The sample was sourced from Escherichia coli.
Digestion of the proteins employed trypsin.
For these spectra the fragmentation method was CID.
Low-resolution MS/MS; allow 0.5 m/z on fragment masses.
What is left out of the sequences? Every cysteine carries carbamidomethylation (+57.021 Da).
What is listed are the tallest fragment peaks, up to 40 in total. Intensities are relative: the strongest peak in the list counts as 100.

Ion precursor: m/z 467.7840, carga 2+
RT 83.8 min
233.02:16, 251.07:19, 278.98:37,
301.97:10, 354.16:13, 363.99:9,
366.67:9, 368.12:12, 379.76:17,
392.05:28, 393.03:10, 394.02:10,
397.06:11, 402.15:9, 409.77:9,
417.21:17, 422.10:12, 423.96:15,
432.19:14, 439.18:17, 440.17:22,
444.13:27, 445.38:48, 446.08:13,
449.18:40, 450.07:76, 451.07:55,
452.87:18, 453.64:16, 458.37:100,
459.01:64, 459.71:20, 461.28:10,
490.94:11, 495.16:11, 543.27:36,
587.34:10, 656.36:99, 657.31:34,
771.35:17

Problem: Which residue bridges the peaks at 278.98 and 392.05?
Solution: For a gap of 113.07, the match is leucine or isoleucine (L/I), with residue mass 113.08.

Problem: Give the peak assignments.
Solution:
444.13: y4
543.27: y5
656.36: y6
771.35: y7
278.98: b2
392.05: b3
251.07: a2
363.99: a3
458.37: precursor-H2O^2+
393.03: b3 iso1
657.31: y6 iso1

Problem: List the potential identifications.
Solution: YDLVAILK
Probability: 0.98

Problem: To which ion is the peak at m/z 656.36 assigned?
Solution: Identity of m/z 656.36: y6 - the last 6 residues (LVAILK), charge 1+.